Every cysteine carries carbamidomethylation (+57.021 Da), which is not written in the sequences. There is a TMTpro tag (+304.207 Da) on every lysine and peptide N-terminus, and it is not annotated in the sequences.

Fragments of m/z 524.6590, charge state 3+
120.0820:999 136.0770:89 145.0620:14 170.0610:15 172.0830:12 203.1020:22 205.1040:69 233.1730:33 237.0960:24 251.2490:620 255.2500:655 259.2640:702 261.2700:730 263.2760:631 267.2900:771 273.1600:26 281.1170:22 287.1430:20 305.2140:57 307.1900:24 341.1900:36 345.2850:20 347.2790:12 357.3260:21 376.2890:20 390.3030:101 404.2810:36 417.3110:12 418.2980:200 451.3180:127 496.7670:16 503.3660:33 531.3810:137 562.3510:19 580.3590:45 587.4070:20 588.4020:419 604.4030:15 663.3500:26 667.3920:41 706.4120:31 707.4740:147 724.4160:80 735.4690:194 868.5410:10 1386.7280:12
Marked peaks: 120.08 Imm-F, 305.21 whole tag, 390.30 a1, 418.30 b1, 451.32 y1, 531.38 b2, 562.35 y2-H2O, 580.36 y2, 588.40 b3, 667.39 y3, 707.47 a4, 724.42 y4, 735.47 b4
Best match: LLGFLGSEK
Posterior probability: 99%
PTMs: only the fixed ones | Chemical formula: C61[13C]14H124N12[15N]4O19 | Mass error: -1.8 ppm | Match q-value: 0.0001

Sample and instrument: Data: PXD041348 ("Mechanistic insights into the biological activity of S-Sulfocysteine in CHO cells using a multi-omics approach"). The sample under study is from Cricetulus griseus. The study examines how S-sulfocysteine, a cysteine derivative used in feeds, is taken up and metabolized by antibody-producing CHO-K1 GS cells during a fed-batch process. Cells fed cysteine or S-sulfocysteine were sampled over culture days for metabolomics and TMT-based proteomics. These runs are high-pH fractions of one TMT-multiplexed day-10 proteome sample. Conditions of this sample: run type: fraction series; strain: CHO-K1 GS; material: cells; extract: tryptic peptides, high pH reversed-phase fraction; fraction: fraction 4. enzyme=trypsin. Spectrometer: timsTOF Pro.